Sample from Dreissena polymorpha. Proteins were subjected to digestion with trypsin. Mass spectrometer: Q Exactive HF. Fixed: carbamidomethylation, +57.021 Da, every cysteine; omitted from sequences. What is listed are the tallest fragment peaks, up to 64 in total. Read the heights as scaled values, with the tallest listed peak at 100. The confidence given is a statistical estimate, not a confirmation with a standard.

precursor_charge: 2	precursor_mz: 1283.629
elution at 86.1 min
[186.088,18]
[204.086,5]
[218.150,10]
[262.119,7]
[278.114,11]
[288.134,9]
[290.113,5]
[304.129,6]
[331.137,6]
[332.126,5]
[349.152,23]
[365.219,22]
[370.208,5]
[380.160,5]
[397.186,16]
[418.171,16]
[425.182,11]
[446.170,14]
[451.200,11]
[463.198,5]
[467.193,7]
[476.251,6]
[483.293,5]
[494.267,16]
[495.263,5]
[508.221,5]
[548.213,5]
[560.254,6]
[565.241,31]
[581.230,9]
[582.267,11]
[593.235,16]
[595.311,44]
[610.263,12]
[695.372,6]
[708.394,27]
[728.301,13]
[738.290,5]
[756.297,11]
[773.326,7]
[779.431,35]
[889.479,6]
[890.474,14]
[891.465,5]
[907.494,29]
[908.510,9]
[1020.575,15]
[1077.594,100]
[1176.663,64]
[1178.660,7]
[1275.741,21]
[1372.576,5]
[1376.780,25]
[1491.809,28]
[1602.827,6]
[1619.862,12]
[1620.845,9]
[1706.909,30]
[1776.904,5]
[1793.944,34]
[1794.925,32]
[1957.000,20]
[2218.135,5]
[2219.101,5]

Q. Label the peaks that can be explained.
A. 186.088 b2+, 218.150 y2+, 262.119 int(GGF), 278.114 int(YGG), 331.137 b3-H2O+, 332.126 b3-NH3+, 349.152 b3+, 365.219 y3+, 370.208 int(GLQA), 425.182 int(YGGF), 446.170 b5-NH3+, 463.198 b5+, 476.251 y4-H2O+, 494.267 y4+, 582.267 a6+, 593.235 b6-NH3+, 595.311 y5+, 610.263 b6+, 708.394 y6+, 756.297 b7-NH3+, 773.326 b7+, 779.431 y7+, 889.479 y8-H2O+, 890.474 y8-NH3+, 907.494 y8+, 1020.575 y9+, 1077.594 y10+, 1176.663 y11+, 1275.741 y12+, 1372.576 b13-H2O+, 1376.780 y13+, 1491.809 y14+, 1602.827 y15-NH3+, 1619.862 y15+, 1706.909 y16+, 1776.904 y17-NH3+, 1793.944 y17+, 1957.000 y18+

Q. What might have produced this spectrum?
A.
  NAYGGFYSSQDTVVGLQALTEFAK [secure, 99%]

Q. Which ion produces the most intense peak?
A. What appears at m/z 1077.594 is y10+, namely the last 10 residues (GLQALTEFAK), charge 1+.

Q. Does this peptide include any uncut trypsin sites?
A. None were missed.